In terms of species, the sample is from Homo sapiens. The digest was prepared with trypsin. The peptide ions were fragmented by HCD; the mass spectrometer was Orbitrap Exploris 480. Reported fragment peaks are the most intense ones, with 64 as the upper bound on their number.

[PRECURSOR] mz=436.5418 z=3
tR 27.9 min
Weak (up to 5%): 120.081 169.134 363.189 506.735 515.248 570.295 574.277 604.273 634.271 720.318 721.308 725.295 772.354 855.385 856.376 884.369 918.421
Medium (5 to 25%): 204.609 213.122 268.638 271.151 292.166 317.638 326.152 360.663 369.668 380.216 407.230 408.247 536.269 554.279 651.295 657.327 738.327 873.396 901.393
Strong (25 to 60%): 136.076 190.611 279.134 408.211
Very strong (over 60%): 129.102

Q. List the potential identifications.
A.
1) RGGHQN[Deamidated]SYKPY, 99%

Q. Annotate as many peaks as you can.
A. immonium Y 136.076, b4(2+) 204.609, b5(2+) 268.638, b3 271.151, y2 279.134, internal-YK 292.166, b6-17(2+) 317.638, b6(2+) 326.152, b7-18(2+) 360.663, b7(2+) 369.668, a4 380.216, y3 407.230, b4 408.211, b9-17(2+) 506.735, b9(2+) 515.248, b5 536.269, y4 570.295, b6-17 634.271, b6 651.295, y5 657.327, b7-18 720.318, b7-17 721.308, b7 738.327, y6 772.354, a8 873.396, b8-17 884.369, b8 901.393